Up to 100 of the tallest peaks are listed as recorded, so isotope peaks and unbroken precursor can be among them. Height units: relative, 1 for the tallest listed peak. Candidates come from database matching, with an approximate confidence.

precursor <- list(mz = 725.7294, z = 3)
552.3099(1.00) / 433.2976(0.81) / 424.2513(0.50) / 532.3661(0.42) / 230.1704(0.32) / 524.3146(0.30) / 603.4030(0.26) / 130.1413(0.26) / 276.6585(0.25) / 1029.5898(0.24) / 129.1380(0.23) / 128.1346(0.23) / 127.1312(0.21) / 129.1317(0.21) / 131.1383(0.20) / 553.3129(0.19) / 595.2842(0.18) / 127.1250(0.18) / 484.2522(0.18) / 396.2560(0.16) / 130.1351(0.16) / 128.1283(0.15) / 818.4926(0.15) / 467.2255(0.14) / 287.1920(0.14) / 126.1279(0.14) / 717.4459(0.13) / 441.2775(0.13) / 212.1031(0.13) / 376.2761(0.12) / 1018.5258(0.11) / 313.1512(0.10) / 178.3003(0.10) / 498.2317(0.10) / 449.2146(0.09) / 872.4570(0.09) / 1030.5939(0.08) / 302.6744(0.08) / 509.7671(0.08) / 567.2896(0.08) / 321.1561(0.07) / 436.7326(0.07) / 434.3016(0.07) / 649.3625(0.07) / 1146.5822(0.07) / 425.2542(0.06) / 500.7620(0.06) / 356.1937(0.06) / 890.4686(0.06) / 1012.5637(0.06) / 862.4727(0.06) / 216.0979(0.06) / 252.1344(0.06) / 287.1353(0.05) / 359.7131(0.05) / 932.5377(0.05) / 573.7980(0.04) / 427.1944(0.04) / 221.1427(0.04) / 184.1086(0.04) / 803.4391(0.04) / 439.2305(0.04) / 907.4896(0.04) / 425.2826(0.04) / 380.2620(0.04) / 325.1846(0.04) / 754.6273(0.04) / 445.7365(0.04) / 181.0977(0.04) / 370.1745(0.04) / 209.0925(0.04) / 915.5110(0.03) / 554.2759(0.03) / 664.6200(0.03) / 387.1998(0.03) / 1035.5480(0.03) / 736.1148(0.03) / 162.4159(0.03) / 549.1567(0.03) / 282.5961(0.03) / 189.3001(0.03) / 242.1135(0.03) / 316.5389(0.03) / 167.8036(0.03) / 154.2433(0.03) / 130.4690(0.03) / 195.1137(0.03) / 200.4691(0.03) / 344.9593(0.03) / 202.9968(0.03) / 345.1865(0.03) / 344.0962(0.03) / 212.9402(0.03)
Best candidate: [TMT6plex]-GHQPPGSQQPNTNAVGK[TMT6plex] (very high, 99%)
Calculated mass: 2174.1598 Da
Precursor mass error: +3.0 ppm
Cleavages seen: 15 of 16
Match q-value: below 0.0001
Organism: Mus musculus
Order taken from the database: P5-G6
Interpreted peaks: 126.1279: reporter ion, 127.1250: reporter ion, 127.1312: reporter ion, 128.1283: reporter ion, 128.1346: reporter ion, 129.1317: reporter ion, 129.1380: reporter ion, 130.1351: reporter ion, 130.1413: reporter ion, 131.1383: reporter ion, 184.1086: PN-CO internal, 195.1137: PP internal, 212.1031: PN internal, 216.0979: SQ internal, 230.1704: whole tag, 242.1135: PGS internal, 252.1344: PPG internal, 276.6585: b3^2+, 287.1353: TNA internal, 287.1920: b1, 313.1512: PNT internal, 325.1846: b4^2+, 370.1745: PGSQ internal, 376.2761: y1, 396.2560: a2, 424.2513: b2, 425.2542: b2 isotope, 427.1944: PNTN internal, 433.2976: y2, 434.3016: y2 isotope, 436.7326: b7-H2O^2+, 445.7365: b7^2+, 467.2255: PPGSQ internal, 498.2317: PGSQQ internal, 500.7620: b8-H2O^2+, 509.7671: b8^2+, 524.3146: a3, 532.3661: y3, 552.3099: b3, 553.3129: b3 isotope, 573.7980: b9^2+, 595.2842: PPGSQQ internal, 603.4030: y4, 649.3625: b4, 717.4459: y5, 803.4391: b6, 818.4926: y6, 862.4727: a7, 872.4570: b7-H2O, 890.4686: b7, 915.5110: y7-NH3, 932.5377: y7, 1012.5637: y8-NH3, 1018.5258: b8, 1029.5898: y8, 1030.5939: y8 isotope, 1146.5822: b9

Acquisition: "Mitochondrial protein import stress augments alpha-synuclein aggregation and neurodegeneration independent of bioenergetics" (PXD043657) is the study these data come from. Organism(s): Mus musculus. Recorded for this sample: material: spinal cord, Triton X-100 insoluble fraction; extract: 0.5% Triton X-100 insoluble fraction. The digesting enzyme was trypsin. Instrument: Orbitrap Fusion Lumos.